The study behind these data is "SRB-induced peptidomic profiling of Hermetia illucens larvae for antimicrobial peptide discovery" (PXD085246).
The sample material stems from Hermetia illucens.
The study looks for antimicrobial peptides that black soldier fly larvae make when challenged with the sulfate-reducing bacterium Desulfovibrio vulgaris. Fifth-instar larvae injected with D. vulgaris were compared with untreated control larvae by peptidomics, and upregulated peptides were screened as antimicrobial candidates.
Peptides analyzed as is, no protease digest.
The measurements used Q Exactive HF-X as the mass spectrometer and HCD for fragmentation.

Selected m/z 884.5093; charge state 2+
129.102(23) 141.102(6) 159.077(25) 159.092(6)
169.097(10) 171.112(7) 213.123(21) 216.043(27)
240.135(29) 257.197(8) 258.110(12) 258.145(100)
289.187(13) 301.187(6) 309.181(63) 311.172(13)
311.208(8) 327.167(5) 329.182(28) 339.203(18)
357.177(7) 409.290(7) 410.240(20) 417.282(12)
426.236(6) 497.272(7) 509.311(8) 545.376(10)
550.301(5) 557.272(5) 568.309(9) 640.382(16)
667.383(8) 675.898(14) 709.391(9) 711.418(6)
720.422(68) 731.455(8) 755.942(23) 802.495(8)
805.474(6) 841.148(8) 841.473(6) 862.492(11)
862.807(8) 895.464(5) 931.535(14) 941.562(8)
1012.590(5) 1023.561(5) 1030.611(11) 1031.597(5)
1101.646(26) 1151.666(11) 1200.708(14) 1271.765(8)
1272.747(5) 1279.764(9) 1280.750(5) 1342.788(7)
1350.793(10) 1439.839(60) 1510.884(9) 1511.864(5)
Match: SAVAPAAVAVEAWKKKAA (0.99)
Mods: none | Chemical formula: C81H134N22O22 | Calculated monoisotopic mass: 1767.0043 Da | Matched intensity: 65% | Cleavages seen: 14 of 17 | Source protein: Cuticle protein 16.5 (HERILL_LOCUS4692, A0A7R8UJA8) | Protein positions: 104-121 | Organism: Hermetia illucens | Neutral mass: 1767.004 Da | Order taken from the database: S1-A2, K16-A18
Labelled peaks:
- internal-AP-CO, 141.102
- b2, 159.077
- imm. W, 159.092
- internal-AP, 169.097
- internal-AV, 171.112
- b3-H2O, 240.135
- internal-KK, 257.197
- b3, 258.145
- y3, 289.187
- a4, 301.187
- b4-H2O, 311.172
- b4, 329.182
- internal-AVAP, 339.203
- internal-PAAVA, 410.240
- y4, 417.282
- b5, 426.236
- b6, 497.272
- internal-PAAVAV, 509.311
- y5, 545.376
- b7-H2O, 550.301
- b7, 568.309
- b8, 667.383
- y14-H2O^2, 711.418
- y14^2, 720.422
- y6, 731.455
- y15^2, 755.942
- y7, 802.495
- y16^2, 805.474
- y8, 931.535
- y9-H2O, 1012.590
- y9, 1030.611
- y10, 1101.646
- y11, 1200.708
- y13, 1342.788
- y14, 1439.839
- y15, 1510.884